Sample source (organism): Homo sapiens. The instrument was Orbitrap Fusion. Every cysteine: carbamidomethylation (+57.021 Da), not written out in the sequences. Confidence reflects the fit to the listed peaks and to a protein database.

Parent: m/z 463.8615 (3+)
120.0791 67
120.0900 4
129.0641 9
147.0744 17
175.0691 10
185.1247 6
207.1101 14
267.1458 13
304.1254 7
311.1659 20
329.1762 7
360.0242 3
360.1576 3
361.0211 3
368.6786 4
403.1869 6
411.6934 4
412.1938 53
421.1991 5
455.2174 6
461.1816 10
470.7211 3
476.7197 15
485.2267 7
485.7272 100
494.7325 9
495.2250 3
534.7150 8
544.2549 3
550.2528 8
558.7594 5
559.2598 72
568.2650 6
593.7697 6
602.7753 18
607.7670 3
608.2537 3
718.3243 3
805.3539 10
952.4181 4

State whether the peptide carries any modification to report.
Yes, this peptide carries a heavy SILAC label on R7, phosphorylation on S9 and a heavy SILAC label on R12.

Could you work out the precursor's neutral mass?
1388.563 Da, found by subtracting 1.00728 from the m/z and multiplying the difference by 3.

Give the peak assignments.
* 185.12 = y1
* 329.18 = y3
* 360.16 = y6(2+)
* 461.18 = y8(2+)
* 534.72 = y9(2+)
* 608.25 = y10(2+)
* 175.07 = b2
* 311.17 = y3-H2O
* 455.22 = y5-H3PO4
* 368.68 = y7-H3PO4(2+)
* 412.19 = y8-H3PO4(2+)
* 485.73 = y9-H3PO4(2+)
* 559.26 = y10-H3PO4(2+)
* 602.78 = y11-H3PO4(2+)
* 304.13 = b3-H2O
* 147.07 = a2
* 120.08 = F immonium

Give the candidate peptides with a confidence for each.
1. SSFFSDR(+10.01)GS(+79.97)GSR(+10.01): 85%
2. SSFFSDR(+10.01)GSGS(+79.97)R(+10.01): 10%
The site of the modification is ambiguous.

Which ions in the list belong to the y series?
y1, y3, y6, y8, y9 and y10.

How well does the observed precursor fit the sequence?
The calculated m/z comes out at 463.8614, for an error of +0.1 ppm.